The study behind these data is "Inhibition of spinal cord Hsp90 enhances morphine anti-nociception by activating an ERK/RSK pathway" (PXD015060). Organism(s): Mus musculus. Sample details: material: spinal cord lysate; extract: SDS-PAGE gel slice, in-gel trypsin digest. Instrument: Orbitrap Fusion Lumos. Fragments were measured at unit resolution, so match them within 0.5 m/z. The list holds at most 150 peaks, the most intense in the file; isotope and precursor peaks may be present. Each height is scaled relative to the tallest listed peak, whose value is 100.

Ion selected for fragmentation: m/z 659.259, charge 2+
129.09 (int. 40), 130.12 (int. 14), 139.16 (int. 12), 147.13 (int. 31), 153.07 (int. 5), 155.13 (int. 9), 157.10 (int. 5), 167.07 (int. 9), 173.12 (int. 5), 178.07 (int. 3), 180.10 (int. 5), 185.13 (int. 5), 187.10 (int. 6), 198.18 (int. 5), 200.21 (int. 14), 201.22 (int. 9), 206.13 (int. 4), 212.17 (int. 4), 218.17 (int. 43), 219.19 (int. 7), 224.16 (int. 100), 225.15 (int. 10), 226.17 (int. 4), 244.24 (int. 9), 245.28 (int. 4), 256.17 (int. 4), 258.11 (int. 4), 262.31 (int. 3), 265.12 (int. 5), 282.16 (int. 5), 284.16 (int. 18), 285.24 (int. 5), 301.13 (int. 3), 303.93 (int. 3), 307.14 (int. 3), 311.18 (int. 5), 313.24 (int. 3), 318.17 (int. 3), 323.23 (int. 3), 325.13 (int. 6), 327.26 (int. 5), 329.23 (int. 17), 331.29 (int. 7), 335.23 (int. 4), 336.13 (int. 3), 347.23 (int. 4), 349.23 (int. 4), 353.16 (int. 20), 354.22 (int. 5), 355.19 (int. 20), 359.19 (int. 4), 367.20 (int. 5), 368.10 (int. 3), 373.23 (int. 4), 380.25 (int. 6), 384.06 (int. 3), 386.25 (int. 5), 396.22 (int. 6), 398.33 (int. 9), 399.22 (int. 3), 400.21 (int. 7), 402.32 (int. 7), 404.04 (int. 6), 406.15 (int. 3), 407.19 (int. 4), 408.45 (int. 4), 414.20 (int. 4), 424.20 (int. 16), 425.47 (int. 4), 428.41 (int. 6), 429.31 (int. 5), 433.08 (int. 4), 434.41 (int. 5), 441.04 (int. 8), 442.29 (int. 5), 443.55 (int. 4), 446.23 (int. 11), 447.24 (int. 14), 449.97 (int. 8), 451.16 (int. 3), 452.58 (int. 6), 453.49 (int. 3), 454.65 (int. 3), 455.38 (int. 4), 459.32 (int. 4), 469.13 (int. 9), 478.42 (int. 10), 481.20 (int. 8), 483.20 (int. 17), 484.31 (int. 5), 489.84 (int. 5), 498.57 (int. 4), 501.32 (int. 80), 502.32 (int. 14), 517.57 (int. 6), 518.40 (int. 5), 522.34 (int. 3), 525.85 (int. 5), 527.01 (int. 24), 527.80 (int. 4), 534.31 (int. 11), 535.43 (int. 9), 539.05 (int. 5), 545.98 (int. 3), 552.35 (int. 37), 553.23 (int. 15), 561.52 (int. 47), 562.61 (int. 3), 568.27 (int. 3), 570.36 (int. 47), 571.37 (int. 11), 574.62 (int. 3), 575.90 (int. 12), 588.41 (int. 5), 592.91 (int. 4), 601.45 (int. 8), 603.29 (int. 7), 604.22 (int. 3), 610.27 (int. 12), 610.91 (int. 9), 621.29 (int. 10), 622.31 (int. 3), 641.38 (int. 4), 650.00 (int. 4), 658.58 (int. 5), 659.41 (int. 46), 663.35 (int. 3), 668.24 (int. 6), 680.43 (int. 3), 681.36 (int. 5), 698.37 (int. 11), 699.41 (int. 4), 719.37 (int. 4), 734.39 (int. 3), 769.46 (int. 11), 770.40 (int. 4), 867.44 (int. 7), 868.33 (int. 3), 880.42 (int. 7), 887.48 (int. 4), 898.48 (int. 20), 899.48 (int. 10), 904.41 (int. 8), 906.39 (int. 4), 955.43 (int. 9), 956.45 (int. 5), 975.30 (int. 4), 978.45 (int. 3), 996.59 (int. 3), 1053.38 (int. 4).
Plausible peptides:
* S[+79.9663]PGEAKS[+79.9663]PGEAK (firm, 99%)
Mods: phosphorylation on S1 and phosphorylation on S7; Molecular formula: C48H82N14O25P2; Calculated mass: 1316.5051 Da; Explained intensity: 50%; Cleavages seen: 8 of 11; Source protein: Neurofilament heavy polypeptide (Nefh, P19246); Taxon: Mus musculus
Peaks accounted for:
- 129.09: y1-H2O
- 147.13: y1
- 167.07: b2-H3PO4
- 200.21: y2-H2O
- 218.17: y2
- 224.16: b3-H3PO4
- 265.12: b2
- 329.23: y3-H2O
- 347.23: y3
- 353.16: b4-H3PO4
- 354.22: b4-H3PO4 isotope
- 424.20: b5-H3PO4
- 433.08: b4-H2O
- 449.97: y9-H3PO4 2+
- 478.42: y10-H3PO4 2+
- 483.20: y5-H2O
- 501.32: y5
- 502.32: y5 isotope
- 527.01: y11-H3PO4 2+ or y10 2+
- 552.35: b6-H3PO4
- 553.23: b6-H3PO4 isotope
- 570.36: y6-H3PO4
- 571.37: y6-H3PO4 isotope
- 575.90: y11 2+
- 610.27: parent-H3PO4 2+
- 668.24: y6
- 698.37: y7-H3PO4
- 699.41: y7-H3PO4 isotope
- 719.37: b7-H3PO4
- 769.46: y8-H3PO4
- 770.40: y8-H3PO4 isotope
- 867.44: y8
- 868.33: y8 isotope
- 898.48: y9-H3PO4
- 899.48: y9-H3PO4 isotope
- 955.43: y10-H3PO4
- 956.45: y10-H3PO4 isotope
- 978.45: y9-H2O